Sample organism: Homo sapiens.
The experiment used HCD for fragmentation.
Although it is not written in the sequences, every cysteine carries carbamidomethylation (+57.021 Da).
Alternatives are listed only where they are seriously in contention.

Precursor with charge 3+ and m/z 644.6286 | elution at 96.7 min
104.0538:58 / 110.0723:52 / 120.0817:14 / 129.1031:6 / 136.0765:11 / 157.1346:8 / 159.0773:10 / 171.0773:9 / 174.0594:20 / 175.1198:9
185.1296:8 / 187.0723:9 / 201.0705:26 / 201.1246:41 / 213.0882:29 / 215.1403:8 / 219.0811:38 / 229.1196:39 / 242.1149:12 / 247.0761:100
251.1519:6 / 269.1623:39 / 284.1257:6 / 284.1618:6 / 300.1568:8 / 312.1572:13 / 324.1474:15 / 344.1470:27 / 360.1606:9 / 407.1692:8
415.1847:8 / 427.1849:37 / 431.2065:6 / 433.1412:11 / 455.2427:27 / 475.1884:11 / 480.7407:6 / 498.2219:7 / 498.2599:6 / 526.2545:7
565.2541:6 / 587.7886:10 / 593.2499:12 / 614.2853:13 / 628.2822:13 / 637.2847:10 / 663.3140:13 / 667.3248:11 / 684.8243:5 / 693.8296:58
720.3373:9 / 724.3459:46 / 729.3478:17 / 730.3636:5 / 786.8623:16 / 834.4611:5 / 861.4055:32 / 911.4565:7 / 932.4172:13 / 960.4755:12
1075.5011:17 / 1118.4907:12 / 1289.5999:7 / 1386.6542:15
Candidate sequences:
- MDIDAPDVDVHGPDWHL	99%
Elemental formula: C85H122N22O28S
Calculated mass: 1930.8520 Da
Explained intensity: 77%
Cleavages seen: 13 of 16
Source protein: Neuroblast differentiation-associated protein AHNAK (AHNAK, Q09666)
Location: 2030-2046
Order not shown by the fragments: M1-D2, P13-D14, H16-L17
Assignments: 104.0538 -> imm. M, 110.0723 -> imm. H, 159.0773 -> internal-DA-CO, 187.0723 -> internal-DA, 201.1246 -> internal-DI-CO, 213.0882 -> internal-PD, 219.0811 -> a_2+, 229.1196 -> internal-DI, 247.0761 -> b_2+, 251.1519 -> y_2-H2O+, 269.1623 -> y_2+, 284.1257 -> internal-DAP, 300.1568 -> internal-IDA, 312.1572 -> internal-PDV, 324.1474 -> internal-WH, 344.1470 -> internal-DID, 360.1606 -> b_3+, 407.1692 -> internal-HGPD, 415.1847 -> internal-DIDA, 427.1849 -> internal-PDVD, 431.2065 -> y_7++, 455.2427 -> y_3+, 475.1884 -> b_4+, 480.7407 -> y_8++, 526.2545 -> internal-PDVDV, 587.7886 -> y_10++, 663.3140 -> internal-PDVDVH, 667.3248 -> y_5+, 684.8243 -> y_12-H2O++, 693.8296 -> y_12++, 720.3373 -> y_13-H2O++, 724.3459 -> y_6+, 729.3478 -> y_13++, 786.8623 -> y_14++, 861.4055 -> y_7+, 960.4755 -> y_8+, 1075.5011 -> y_9+, 1289.5999 -> y_11+, 1386.6542 -> y_12+